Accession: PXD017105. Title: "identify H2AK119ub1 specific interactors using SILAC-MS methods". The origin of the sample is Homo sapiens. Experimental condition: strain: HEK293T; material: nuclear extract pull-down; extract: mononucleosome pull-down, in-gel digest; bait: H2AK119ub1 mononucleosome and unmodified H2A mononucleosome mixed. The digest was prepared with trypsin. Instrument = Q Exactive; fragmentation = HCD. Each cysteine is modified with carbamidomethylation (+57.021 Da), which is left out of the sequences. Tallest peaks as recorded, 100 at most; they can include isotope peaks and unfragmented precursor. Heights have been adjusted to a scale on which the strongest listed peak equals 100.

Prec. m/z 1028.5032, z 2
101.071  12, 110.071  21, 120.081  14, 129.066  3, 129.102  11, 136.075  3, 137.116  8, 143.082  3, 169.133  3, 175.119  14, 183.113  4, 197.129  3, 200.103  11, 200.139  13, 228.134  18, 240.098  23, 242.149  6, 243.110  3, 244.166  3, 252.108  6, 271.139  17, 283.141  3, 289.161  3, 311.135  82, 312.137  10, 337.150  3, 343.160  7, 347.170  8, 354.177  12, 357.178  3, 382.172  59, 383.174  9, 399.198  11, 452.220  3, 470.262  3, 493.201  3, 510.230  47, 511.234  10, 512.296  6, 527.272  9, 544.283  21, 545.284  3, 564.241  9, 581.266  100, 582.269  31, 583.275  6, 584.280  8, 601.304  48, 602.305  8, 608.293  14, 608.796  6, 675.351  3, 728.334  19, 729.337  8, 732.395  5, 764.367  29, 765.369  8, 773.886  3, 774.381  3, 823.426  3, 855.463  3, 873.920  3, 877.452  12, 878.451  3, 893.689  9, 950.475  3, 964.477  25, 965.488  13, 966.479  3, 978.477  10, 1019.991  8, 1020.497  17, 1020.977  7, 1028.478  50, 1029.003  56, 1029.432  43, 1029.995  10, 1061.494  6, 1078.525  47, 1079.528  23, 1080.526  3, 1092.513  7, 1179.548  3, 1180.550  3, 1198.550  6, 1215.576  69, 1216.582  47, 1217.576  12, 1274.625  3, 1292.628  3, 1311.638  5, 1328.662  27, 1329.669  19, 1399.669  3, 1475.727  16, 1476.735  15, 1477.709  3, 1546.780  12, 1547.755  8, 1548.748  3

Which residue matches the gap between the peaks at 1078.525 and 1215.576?
It works out to 137.051, which fits histidine (H) (residue mass 137.059).

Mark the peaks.
y1 +R (175.119), y2 +N (289.161), y5 +PGT (544.283), y6 +G (601.304), y7 +Y (764.367), y8 +L (877.452), y9 +S (964.477), y10 +N (1078.525), y11 +H (1215.576), y11(2+) (608.293), y12 +I (1328.662), y13 +F (1475.727), y14 +A (1546.780), y14(2+) (773.886), b2 +[Gln->pyro-Glu]-QQ (240.098), b3 +A (311.135), b4 +A (382.172), b5 +Q (510.230), b6 +A (581.266), b7 +F (728.334), b9 +IH (978.477), b10 +N (1092.513), b11 +S (1179.548), b12 +L (1292.628), y6-17 (584.280), y10-17 (1061.494), y11-17 (1198.550), y12-17 (1311.638), b5-17 (493.201), b6-17 (564.241), b12-18 (1274.625), a3 (283.141), a4 (354.177), a9 (950.475), parent-17(2+) (1019.991), int. AA (143.082), int. QA (200.103), int. HN (252.108), int. QAA (271.139), int. QAF (347.170), int. QAAQ (399.198), int. IHNS (452.220), Imm-Q (101.071), Imm-H (110.071), Imm-F (120.081), Imm-Y (136.075), b3 M+1 (312.137), b4 M+1 (383.174), b5 M+1 (511.234), y5 M+1 (545.284), b6 M+1 (582.269), b6 M+2 (583.275), y6 M+1 (602.305), y11(2+) M+1 (608.796), b7 M+1 (729.337), y7 M+1 (765.369), y14(2+) M+1 (774.381), y8 M+1 (878.451), y9 M+1 (965.488), parent-17(2+) M+1 (1020.497), y10 M+1 (1079.528), y10 M+2 (1080.526), b11 M+1 (1180.550), y11 M+1 (1216.582), y11 M+2 (1217.576), y12 M+1 (1329.669), y13 M+1 (1476.735)

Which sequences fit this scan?
* [Gln->pyro-Glu]-QQAAQAFIHNSLYGPGTNR, 99%